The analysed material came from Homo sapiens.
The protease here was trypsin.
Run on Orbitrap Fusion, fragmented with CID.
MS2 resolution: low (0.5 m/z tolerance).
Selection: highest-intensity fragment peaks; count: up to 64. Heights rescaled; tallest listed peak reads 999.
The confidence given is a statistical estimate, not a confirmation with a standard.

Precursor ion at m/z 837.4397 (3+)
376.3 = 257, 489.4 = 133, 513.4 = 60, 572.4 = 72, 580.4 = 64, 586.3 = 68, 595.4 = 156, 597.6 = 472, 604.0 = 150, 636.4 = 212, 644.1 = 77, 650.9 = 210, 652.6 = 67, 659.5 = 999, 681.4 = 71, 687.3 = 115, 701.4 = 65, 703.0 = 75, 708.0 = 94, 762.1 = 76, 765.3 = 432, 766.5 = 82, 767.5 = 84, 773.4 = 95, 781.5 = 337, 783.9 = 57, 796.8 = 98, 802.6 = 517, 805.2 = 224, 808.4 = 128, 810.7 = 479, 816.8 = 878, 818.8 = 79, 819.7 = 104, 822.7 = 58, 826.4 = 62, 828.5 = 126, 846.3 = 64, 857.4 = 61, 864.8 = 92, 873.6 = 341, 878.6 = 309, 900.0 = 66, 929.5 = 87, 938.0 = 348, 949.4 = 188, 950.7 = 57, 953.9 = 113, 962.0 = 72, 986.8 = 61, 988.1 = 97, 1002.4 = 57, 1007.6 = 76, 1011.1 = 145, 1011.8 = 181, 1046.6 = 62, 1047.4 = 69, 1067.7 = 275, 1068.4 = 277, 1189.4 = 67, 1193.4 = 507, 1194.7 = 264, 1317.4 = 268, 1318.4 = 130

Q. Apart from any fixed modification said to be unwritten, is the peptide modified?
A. Yep: a TMT 6/10/11-plex tag on the N-terminus, carbamidomethylation on C7, oxidation on M16 and a TMT 6/10/11-plex tag on K18.

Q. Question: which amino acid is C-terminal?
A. K (lysine).

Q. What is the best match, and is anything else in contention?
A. [TMT6plex]-HAAATFC[Carbamidomethyl]SNQPFALEM[Oxidation]IK[TMT6plex] (secure)

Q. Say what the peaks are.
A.
b10++	659.5
b13++	816.8
y8	1193.4
y8++	597.6
y4	765.3
b15++	938.0
b14++	873.6
b12++	781.5
y5	878.6
b17++	1068.4
y1	376.3
y3	636.4
y6	949.4
b16++	1011.8
b9++	595.4
y2	489.4
b13-NH3++ or b13-H2O++	808.4
b6	828.5
b11++	708.0
y4 M+1	766.5
y11++	762.1
b5	681.4
b9-H2O++	586.3
b9	1189.4
b4	580.4
b16-H2O++	1002.4

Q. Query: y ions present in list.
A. y1, y2, y3, y4, y5, y6, y8 and y11.

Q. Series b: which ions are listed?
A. b4, b5, b6, b9, b10, b11, b12, b13, b14, b15, b16 and b17.